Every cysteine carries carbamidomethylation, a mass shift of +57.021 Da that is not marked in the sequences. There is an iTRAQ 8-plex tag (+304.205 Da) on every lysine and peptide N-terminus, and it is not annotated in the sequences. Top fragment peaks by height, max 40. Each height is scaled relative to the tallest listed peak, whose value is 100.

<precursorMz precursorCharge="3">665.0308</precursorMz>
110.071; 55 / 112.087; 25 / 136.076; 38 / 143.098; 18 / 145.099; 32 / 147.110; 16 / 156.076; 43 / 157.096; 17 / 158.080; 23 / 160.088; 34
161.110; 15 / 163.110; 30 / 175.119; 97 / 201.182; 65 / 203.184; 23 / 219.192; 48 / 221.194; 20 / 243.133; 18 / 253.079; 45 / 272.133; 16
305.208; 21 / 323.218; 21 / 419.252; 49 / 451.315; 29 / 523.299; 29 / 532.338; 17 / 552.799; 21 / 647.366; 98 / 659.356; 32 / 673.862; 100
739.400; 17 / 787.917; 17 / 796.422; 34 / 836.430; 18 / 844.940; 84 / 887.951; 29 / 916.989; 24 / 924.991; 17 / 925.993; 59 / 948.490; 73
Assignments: imm. R-NH3 112.09 | imm. Y 136.08 | y1 175.12 | internal IE 243.13 | y2-NH3 272.13 | b1 419.25 | b6++ 523.30 | b2 532.34 | y9++ 552.80 | b3 647.37 | precursor-NH3+++ 659.36 | y11++ 673.86 | b10++ 739.40 | y13++ 787.92 | b11++ 796.42 | y8 948.49
Candidate: NLDIERPTYANLNR - 99%
Monoisotopic mass: 1992.0695 Da; Taxon: Penaeus vannamei; Observed mass: 1992.071 Da; Order taken from the database: I4-E5, P7-A10, L12-N13

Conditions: Species: Penaeus vannamei. Hepatopancreas protein extraction, iTRAQ labelling of pooled subgroups (3 per group), LC-MS/MS on a Q Exactive HF. Sample conditions: material: hepatopancreas; treatment: white spot syndrome virus infection; time: 12 h post infection. Proteins were digested with trypsin. Measured on Q Exactive HF.